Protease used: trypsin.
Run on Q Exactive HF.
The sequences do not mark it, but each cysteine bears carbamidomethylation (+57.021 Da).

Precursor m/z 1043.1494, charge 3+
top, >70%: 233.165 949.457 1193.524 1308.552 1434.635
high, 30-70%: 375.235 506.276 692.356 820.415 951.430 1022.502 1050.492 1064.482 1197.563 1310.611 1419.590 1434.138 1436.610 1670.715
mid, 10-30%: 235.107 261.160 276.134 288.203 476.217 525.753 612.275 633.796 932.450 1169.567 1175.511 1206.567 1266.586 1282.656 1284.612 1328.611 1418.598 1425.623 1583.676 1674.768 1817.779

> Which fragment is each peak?
288.203 [y2], 375.235 [y3], 506.276 [y4], 692.356 [y5], 820.415 [y6], 949.457 [y7], 1064.482 [y8], 1193.524 [y9], 1308.552 [y10], 1436.610 [y11], 1583.676 [y12], 1670.715 [y13], 1817.779 [y14], 1434.138 [y24²⁺], 261.160 [b2], 1175.511 [y9-H2O], 1418.598 [y11-H2O], 1419.590 [y11-NH3], 1425.623 [y24-NH3²⁺], 233.165 [a2], 235.107 [FS internal], 276.134 [FQ internal], 612.275 [PDQDR internal], 1434.635 [y24²⁺ 13C]

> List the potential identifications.
FLPDQDRPNAGVFSFQDEDEQWMSLR [secure]

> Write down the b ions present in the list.
b2.

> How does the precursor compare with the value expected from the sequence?
Error +3.9 ppm vs. calculated m/z 1043.1453.